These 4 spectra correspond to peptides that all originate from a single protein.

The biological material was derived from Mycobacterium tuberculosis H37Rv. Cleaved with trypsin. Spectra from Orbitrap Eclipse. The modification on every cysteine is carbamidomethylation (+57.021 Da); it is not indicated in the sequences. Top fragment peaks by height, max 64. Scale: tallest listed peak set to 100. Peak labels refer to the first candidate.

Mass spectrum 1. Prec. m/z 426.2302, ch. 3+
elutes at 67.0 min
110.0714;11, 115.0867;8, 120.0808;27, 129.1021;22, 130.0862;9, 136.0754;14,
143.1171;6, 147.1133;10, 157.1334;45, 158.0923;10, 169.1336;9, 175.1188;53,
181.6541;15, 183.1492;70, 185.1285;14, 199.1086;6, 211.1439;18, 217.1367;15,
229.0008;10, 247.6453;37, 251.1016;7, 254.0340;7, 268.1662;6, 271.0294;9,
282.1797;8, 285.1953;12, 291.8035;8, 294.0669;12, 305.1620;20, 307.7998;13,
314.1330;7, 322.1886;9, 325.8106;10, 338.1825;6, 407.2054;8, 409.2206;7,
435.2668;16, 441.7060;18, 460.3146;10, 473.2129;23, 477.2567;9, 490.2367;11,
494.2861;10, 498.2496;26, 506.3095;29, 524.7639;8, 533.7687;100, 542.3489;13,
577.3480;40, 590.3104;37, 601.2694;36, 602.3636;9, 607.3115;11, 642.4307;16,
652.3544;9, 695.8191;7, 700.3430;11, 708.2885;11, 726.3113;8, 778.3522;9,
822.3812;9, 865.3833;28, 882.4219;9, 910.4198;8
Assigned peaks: {"y1": 175.1188, "y2": 322.1886, "y3": 435.2668, "y4": 506.3095, "y5": 577.3480, "b4": 473.2129, "b5": 601.2694, "b6": 700.3430, "y1-17": 158.0923, "y2-17": 305.1620, "F immonium": 120.0808}
Candidates: {"SRNDQVAALFR": "high"}

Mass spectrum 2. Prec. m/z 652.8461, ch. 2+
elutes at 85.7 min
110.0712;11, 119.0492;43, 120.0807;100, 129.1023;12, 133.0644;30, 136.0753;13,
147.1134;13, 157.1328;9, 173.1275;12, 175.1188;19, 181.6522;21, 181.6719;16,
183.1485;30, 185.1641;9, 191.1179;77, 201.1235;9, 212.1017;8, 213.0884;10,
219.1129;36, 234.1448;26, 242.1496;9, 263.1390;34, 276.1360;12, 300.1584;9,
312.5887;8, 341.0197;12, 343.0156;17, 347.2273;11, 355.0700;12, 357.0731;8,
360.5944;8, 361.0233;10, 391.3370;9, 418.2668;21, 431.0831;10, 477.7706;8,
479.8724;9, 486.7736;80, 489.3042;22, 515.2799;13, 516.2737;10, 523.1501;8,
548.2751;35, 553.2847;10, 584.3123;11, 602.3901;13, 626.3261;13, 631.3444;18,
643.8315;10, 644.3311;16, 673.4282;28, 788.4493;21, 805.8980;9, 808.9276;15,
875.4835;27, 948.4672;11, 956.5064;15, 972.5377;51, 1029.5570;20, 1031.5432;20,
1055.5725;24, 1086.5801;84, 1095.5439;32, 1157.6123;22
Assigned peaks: {"y1": 147.1134, "y2": 234.1448, "y3": 347.2273, "y4": 418.2668, "y5": 489.3042, "y6": 602.3901, "y7": 673.4282, "y8": 788.4493, "y9": 875.4835, "y10": 972.5377, "y10^2": 486.7736, "y11": 1029.5570, "y11^2": 515.2799, "y12": 1086.5801, "y13": 1157.6123, "b2": 219.1129, "b3": 276.1360, "y1-18": 129.1023, "y10-18^2": 477.7706, "a2": 191.1179, "precursor-18^2": 643.8315, "precursor-17^2": 644.3311, "int. LS-28": 173.1275, "int. LS": 201.1235, "int. GGP": 212.1017, "int. DAL": 300.1584, "F immonium": 120.0807}
Candidates: {"FAGGPSDALAALSK": "high"}

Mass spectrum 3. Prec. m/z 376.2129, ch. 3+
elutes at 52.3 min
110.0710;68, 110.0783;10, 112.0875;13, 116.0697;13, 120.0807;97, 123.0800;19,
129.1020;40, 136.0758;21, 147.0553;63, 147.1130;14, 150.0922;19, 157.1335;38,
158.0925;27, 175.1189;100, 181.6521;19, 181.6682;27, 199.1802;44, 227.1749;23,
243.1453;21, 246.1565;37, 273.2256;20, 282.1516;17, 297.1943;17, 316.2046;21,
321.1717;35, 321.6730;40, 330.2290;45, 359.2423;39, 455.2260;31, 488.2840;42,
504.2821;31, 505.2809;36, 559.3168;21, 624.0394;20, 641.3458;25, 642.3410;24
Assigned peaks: {"y1": 175.1189, "y2": 246.1565, "y3": 359.2423, "y4": 488.2840, "y5": 559.3168, "b2": 243.1453, "b4": 455.2260, "y1-17": 158.0925, "R-17 immonium": 112.0875}
Candidates: {"KNPDIAELAR": "high"}

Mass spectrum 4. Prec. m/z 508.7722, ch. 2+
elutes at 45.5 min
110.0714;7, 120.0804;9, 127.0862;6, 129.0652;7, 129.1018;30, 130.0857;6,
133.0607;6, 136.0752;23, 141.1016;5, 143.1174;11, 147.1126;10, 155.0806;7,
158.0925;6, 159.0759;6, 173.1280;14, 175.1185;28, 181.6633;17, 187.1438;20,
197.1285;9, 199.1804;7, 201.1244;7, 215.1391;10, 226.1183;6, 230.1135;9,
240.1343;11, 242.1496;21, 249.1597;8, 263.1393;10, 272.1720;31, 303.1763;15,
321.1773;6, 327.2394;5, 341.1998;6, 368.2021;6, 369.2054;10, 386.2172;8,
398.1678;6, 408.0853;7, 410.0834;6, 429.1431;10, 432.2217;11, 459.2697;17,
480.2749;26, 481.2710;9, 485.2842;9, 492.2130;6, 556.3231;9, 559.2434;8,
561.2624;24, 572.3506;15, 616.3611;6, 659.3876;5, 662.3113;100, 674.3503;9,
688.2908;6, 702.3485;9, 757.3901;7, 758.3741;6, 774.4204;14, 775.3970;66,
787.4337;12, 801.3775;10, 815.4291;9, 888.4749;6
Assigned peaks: {"y1": 175.1185, "y2": 303.1763, "y3": 432.2217, "y4": 561.2624, "y5": 662.3113, "y6": 775.3970, "y7": 888.4749, "b2": 129.0652, "b3": 242.1496, "y1-17": 158.0925, "y6-18": 757.3901, "y6-17": 758.3741}
Candidates: {"AGLLTEEQR": "high"}

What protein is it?
Argininosuccinate lyase (argH, P9WPY7).

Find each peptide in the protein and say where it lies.
FAGGPSDALAALSK (13-26), AGLLTEEQR (52-60), SRNDQVAALFR (113-123), KNPDIAELAR (289-298).

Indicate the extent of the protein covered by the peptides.
The covered part amounts to 44 of 470 residues (9%).